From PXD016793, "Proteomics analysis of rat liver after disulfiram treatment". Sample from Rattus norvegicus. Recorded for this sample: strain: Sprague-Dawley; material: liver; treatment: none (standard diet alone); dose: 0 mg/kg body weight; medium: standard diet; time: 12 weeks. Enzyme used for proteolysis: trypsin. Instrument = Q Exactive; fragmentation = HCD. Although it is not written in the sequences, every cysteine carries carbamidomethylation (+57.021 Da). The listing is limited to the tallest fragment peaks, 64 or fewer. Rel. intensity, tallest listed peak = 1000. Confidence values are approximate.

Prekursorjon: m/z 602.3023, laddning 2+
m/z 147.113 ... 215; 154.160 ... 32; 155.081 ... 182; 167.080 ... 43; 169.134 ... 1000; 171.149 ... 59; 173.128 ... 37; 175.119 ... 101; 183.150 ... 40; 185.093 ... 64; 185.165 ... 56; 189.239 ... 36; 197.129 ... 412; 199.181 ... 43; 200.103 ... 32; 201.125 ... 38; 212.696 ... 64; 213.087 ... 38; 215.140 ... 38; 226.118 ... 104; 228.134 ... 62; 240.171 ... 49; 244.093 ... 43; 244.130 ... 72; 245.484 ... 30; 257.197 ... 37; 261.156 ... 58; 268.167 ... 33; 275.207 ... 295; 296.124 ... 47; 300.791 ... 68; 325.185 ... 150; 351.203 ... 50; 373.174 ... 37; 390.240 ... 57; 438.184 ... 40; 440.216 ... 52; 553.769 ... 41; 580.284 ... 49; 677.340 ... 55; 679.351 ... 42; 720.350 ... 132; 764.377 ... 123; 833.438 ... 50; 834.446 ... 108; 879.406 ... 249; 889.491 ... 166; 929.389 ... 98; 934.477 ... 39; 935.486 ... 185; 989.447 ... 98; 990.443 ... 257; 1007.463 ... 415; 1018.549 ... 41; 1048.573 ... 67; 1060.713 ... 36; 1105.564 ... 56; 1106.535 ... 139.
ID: PVQDSGTEDKK
Probability correct: 90%
Formula: C49H82N14O21
Calculated monoisotopic mass: 1202.5779 Da
Mass error: +10.1 ppm
From protein: Signal peptidase complex subunit 1 (Spcs1, D3ZFK5)
Position in protein: 139-149
Protein's organism: Rattus norvegicus
Identified fragments: a2 169.134, y9 1007.463, b2 197.129, y2 275.207, y9-NH3 990.443, y8 879.406, y1 147.113, b3 325.185, y10 1106.535, y7 764.377, y9-H2O 989.447, b9 929.389, internal DK 244.130, internal VQ 228.134, y3 390.240, y6 677.340, b4 440.216, internal QD 244.093, y10++ 553.769, internal EDK 373.174, y2-H2O 257.197